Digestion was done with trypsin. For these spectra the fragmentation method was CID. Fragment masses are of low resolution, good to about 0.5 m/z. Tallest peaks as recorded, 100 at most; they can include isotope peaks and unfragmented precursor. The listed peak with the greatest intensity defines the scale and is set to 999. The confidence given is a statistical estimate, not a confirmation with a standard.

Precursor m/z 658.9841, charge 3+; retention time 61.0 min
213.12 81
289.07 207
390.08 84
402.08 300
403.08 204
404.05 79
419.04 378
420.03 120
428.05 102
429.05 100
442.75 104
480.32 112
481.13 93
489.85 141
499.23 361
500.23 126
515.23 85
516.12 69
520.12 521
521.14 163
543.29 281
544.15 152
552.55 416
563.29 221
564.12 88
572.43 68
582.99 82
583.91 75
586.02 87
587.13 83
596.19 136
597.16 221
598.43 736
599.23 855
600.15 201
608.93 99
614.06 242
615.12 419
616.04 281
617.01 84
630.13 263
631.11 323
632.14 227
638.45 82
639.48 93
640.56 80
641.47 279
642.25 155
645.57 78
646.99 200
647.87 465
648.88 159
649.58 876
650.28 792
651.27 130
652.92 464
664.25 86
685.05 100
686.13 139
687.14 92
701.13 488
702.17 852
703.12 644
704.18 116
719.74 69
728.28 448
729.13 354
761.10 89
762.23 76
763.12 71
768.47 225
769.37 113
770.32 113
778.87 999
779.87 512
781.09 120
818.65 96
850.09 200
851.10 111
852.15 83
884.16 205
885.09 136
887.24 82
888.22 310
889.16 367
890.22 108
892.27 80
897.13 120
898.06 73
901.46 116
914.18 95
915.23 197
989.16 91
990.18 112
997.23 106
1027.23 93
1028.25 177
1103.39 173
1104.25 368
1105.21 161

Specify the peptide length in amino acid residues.
It has 16 residues.

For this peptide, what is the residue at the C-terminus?
Arginine, written R.

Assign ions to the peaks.
b13^2+ 778.87
b10^2+ 599.23
y4 520.12
parent-18^3+ 652.92
b12^2+ 728.28
y3 419.04
b8^2+ 499.23
a3 402.08
b9^2+ 563.29
b7 884.16
y7 850.09
y4 isotope 521.14
y8^2+ 489.85
b7 isotope 885.09
y3 isotope 420.03
y7 isotope 851.10
b8 997.23
b7^2+ 442.75
b11^2+ 664.25

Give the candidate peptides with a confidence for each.
HEYLPEDLQAMQTPFR, 99%

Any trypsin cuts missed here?
No, none.

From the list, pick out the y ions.
y3, y4, y7 and y8.